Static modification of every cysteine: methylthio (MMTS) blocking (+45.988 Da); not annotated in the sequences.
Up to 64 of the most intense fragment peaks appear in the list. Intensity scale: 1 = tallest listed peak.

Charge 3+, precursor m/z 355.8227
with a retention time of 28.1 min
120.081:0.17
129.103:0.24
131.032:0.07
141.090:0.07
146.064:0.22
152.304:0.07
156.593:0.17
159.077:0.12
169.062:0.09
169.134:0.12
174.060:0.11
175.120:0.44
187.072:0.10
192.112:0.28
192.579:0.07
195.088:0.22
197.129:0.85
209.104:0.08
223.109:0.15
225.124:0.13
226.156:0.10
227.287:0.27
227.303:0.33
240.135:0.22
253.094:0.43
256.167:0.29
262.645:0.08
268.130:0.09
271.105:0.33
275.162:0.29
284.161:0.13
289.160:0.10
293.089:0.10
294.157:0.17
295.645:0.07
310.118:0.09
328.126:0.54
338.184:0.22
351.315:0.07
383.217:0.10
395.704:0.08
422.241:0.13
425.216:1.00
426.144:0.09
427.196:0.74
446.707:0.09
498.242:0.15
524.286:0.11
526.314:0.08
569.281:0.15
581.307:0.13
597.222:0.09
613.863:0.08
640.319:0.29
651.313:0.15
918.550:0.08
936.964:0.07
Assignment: [+42.0106]-MDHAADAHR (prob. 99%)
Monoisotopic mass: 1064.4458 Da
Explained intensity: 18%
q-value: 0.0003
Observed mass: 1064.446 Da
Order not fixed by the main ion series: D2-H3
Identified fragments:
a1 146.064
y2++ 156.593
b1 174.060
y1 175.120
y3++ 192.112
y3 383.217
b3 426.144
y8++ 446.707
y4 498.242
y5 569.281
y6 640.319

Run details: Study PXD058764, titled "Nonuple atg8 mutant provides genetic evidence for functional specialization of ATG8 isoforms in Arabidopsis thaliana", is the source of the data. Origin (species): Arabidopsis thaliana. Sample conditions: strain: Col-0; material: seedlings, 7-day-old; extract: streptavidin pull-down of biotinylated proteins, on-bead trypsin digest. Cleaved with trypsin. Fragmentation by HCD; spectra measured on Orbitrap Exploris 480.